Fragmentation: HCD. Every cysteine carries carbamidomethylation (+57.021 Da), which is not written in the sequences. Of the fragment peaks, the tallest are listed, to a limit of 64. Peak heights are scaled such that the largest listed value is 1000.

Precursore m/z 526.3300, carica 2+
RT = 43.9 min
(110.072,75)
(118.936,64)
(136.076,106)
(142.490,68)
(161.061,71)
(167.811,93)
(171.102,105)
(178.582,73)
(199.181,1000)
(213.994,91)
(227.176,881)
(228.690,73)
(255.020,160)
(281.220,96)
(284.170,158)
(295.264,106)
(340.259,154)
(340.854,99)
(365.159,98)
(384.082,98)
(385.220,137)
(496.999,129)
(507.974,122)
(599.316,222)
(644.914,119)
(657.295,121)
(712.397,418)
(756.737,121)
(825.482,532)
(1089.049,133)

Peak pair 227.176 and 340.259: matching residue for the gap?
Gap 113.083: leucine or isoleucine (L/I), residue mass 113.084.

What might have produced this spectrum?
LLLLVDTHK, probability 99%

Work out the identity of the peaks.
a2 199.181, b2 227.176, y7 825.482, y6 712.397, y5 599.316, y2 284.170, b3 340.259, y3 385.220, imm H 110.072

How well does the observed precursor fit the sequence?
Calc. m/z 526.3291, error +1.6 ppm.